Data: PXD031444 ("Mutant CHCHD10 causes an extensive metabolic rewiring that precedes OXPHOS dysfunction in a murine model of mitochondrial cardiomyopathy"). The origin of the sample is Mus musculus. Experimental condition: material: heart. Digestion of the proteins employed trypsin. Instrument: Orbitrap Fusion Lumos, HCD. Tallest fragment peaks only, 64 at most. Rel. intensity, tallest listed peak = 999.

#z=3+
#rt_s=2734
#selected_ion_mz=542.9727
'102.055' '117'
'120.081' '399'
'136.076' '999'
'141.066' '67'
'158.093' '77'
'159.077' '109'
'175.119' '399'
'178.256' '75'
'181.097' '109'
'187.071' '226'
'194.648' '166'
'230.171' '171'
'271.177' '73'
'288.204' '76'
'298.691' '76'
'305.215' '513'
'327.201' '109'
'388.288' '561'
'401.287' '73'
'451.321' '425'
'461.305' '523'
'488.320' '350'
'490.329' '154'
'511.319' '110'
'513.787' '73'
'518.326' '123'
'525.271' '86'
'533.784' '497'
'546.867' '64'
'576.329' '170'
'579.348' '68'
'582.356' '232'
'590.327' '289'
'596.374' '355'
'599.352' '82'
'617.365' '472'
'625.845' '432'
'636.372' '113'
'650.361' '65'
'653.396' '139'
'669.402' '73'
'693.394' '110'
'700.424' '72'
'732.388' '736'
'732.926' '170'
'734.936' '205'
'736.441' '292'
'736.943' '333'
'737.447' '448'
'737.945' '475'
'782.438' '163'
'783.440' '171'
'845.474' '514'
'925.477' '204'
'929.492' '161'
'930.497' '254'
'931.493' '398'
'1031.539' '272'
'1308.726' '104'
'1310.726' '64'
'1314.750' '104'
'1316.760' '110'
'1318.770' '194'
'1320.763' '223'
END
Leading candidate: YK[TMTpro]GELDESLLR
Reliability: almost certain
Other contenders: none found
Modifications: a TMTpro tag on K2
Formula: C66[13C]7H120N16[15N]2O23
Monoisotopic mass: 1625.8949 Da
Mass error: +0.8 ppm
Intensity explained: 38%
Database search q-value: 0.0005
Protein: Myomesin-1 (Myom1, Q62234)
Residues: 353-363
Species: Mus musculus
Observed mass: 1625.896 Da
Interpreted peaks:
m/z 175.119: y1 +R
m/z 288.204: y2 +L
m/z 401.287: y3 +L
m/z 488.320: y4 +S
m/z 617.365: y5 +E
m/z 732.388: y6 +D
m/z 845.474: y7 +L
m/z 1031.539: y9 +GE
m/z 596.374: b2 +YK[TMTpro]
m/z 298.691: b2^2
m/z 653.396: b3 +G
m/z 327.201: b3^2
m/z 782.438: b4 +E
m/z 158.093: y1-NH3
m/z 271.177: y2-NH3
m/z 599.352: y5-H2O
m/z 579.348: b2-NH3
m/z 636.372: b3-NH3
m/z 102.055: imm. E
m/z 136.076: imm. Y
m/z 305.215: cleaved tag